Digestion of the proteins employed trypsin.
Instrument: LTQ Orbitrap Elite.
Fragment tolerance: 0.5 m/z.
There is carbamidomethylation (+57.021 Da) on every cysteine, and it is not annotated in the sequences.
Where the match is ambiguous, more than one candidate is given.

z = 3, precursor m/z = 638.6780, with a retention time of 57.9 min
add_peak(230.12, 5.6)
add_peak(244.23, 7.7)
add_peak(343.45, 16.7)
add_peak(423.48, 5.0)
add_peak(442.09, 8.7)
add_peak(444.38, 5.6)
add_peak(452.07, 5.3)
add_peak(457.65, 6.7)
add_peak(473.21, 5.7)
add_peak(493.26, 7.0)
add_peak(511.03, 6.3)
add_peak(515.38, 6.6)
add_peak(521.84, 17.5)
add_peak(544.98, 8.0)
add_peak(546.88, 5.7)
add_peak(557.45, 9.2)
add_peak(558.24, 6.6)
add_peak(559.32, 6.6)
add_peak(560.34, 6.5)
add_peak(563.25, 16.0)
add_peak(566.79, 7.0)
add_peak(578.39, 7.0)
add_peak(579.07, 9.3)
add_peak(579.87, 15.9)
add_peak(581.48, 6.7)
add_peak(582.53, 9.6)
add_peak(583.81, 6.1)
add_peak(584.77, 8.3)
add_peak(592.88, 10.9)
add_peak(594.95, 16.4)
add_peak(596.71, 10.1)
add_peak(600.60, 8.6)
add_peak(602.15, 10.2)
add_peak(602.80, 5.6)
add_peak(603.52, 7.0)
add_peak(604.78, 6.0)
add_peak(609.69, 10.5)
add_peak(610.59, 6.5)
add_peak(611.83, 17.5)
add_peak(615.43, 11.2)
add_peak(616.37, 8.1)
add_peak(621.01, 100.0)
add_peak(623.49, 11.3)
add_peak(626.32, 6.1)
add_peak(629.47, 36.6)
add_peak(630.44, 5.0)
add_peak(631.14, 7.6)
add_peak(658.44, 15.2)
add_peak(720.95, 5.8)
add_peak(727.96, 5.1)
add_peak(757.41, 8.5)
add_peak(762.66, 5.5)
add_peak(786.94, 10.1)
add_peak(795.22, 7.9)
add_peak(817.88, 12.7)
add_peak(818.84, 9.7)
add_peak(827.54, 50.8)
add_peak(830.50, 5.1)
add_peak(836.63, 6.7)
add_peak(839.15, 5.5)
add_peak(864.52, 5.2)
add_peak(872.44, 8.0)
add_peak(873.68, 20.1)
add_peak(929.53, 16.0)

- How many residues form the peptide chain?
  A total of 19 residues.

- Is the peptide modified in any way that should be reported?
  None.

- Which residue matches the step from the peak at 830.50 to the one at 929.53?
  It works out to 99.03, which fits valine (V) (residue mass 99.07).

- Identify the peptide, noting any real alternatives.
  - AGNAKSEDGVLDVTLTVPK, probability 99%

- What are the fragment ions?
  y2 +PK at 244.23, y3 +V at 343.45, y4 +T at 444.38, y5 +L at 557.45, y7 +VT at 757.41, b9 at 830.50, b10 +V at 929.53, b11 2+ +L at 521.84, b7 or y6 at 658.44

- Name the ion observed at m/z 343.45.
  At m/z 343.45: y3, corresponding to the last 3 residues (VPK), charge 1+.